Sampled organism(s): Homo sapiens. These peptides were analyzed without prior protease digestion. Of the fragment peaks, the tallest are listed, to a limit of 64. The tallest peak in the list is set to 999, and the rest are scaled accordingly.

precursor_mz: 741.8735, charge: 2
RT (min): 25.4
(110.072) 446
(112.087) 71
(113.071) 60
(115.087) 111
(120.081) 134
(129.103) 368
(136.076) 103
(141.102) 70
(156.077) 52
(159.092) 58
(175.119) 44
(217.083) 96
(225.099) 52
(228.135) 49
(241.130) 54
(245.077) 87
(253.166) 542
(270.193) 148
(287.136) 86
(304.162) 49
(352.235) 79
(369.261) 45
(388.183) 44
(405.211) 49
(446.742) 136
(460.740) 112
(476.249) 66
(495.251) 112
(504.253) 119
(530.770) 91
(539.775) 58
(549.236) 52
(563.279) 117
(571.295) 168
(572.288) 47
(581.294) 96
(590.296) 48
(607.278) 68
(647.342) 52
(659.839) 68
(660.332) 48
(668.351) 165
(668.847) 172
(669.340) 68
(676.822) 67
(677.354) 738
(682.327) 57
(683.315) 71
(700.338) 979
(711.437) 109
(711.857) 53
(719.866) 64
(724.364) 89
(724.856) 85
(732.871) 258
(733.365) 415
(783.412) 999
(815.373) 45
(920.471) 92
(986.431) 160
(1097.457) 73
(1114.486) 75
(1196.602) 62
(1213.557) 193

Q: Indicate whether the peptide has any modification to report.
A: No modifications to list.

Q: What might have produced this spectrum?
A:
- LRVQGNDHSATRE (99%)

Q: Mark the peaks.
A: 110.072 = imm(H), 112.087 = imm(R-NH3), 225.099 = internal HS, 228.135 = internal VQ, 253.166 = b2-NH3, 270.193 = b2, 287.136 = y2-NH3, 304.162 = y2, 352.235 = b3-NH3, 369.261 = b3, 388.183 = y3-NH3, 405.211 = y3, 460.740 = b8++, 476.249 = y4, 495.251 = b9-H2O++, 504.253 = b9++, 530.770 = b10-H2O++, 539.775 = b10++, 549.236 = y10-NH3++, 563.279 = y5, 581.294 = b11-H2O++, 590.296 = b11++, 607.278 = y11++, 659.839 = b12-NH3++, 668.351 = b12++, 668.847 = b12++ M+1, 676.822 = y12-NH3++, 682.327 = y6-H2O, 683.315 = y6-NH3, 700.338 = y6, 732.871 = parent-H2O++, 733.365 = parent-NH3++, 783.412 = b7, 815.373 = y7, 920.471 = b8, 986.431 = y9, 1097.457 = y10-NH3, 1114.486 = y10, 1213.557 = y11

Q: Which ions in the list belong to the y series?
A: y2, y3, y4, y5, y6, y7, y9, y10 and y11.